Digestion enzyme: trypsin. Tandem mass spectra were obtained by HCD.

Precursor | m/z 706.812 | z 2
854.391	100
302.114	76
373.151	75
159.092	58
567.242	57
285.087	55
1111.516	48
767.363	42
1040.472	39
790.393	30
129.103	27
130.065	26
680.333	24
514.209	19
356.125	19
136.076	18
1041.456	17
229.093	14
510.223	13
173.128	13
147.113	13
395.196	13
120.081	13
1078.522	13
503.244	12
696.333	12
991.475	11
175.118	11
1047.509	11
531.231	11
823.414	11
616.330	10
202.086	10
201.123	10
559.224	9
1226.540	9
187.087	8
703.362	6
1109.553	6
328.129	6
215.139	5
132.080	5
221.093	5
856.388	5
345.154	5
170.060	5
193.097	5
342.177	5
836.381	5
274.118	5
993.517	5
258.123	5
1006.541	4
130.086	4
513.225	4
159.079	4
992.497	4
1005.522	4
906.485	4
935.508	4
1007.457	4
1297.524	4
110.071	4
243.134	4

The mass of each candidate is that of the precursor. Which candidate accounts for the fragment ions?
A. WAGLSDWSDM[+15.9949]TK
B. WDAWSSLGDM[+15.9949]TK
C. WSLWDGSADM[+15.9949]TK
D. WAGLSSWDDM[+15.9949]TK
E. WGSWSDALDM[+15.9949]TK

WDAWSSLGDM[+15.9949]TK, candidate B. Match counts for b and y ions: 5 for A, 13 for B, 5 for C, 5 for D and 4 for E.

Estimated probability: 99%
Peak annotations: 129.10 = y1-H2O+ | 130.09 = y1-NH3+ | 147.11 = y1+ | 159.09 = W immonium | 173.13 = int. SL-CO | 201.12 = int. SL | 258.12 = int. AW | 274.12 = a2+ | 302.11 = b2+ | 345.15 = a3+ | 373.15 = b3+ | 395.20 = y3+ | 503.24 = y5-CH4SO+ | 510.22 = y4+ | 559.22 = b4+ | 567.24 = y5+ | 616.33 = y6-CH4SO+ | 680.33 = y6+ | 703.36 = y7-CH4SO+ | 767.36 = y7+ | 790.39 = y8-CH4SO+ | 836.38 = y8-H2O+ | 854.39 = y8+ | 1040.47 = y9+ | 1047.51 = y10-CH4SO+ | 1111.52 = y10+ | 1226.54 = y11+